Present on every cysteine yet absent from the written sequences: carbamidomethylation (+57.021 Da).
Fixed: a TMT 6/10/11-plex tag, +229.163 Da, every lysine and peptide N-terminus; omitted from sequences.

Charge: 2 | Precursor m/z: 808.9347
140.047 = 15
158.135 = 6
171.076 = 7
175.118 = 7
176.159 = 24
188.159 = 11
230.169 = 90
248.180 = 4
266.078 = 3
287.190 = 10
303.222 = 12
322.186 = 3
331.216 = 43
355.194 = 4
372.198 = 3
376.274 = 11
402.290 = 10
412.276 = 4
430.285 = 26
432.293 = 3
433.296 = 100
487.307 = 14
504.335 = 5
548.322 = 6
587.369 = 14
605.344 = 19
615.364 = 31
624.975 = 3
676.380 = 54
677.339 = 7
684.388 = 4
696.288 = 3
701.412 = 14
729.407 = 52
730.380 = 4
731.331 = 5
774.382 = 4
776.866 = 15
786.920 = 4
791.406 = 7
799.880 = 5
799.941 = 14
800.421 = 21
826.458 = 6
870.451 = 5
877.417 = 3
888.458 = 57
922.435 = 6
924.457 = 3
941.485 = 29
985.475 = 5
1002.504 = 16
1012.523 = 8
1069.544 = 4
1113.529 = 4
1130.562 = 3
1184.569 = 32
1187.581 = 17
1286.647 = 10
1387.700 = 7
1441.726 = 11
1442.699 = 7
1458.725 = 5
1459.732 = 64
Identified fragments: y1 = 376.274; y2 = 433.296; y3 = 548.322; y4 = 605.344; y5 = 676.380; y6 = 791.406; y7 = 888.458; y8 = 1002.504; y9 = 1130.562; y10 = 1187.581; y11 = 1286.647; b1 = 331.216; b2 = 430.285; b3 = 487.307; b4 = 615.364; b5 = 729.407; b6 = 826.458; b7 = 941.485; b8 = 1012.523; b9 = 1069.544; b10 = 1184.569; y6-NH3 = 774.382; y7-H2O = 870.451; y8-NH3 = 985.475; y9-NH3 = 1113.529; b2-H2O = 412.276; b7-NH3 = 924.457; a1 = 303.222; a2 = 402.290; a4 = 587.369; a5 = 701.412; prec-NH3 2+ = 800.421; whole tag = 230.169
First choice: TVGQNPDAGN(deam)GK
Match confidence: almost certain
Close rivals: -
Modifications: deamidation on N10; Formula: C62[13C]8H115N17[15N]2O24; Precursor error: -1.4 ppm; Protein: JmjC domain-containing protein (NEMVEDRAFT_v1g244906, A7SFI3); Species: Nematostella vectensis; Observed mass: 1615.855 Da

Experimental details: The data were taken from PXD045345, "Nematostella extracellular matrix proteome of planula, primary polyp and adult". In terms of species, the sample is from Nematostella vectensis. Experimental condition: material: decellularized mesoglea (extracellular matrix). Enzyme used for proteolysis: trypsin. Run on Q Exactive.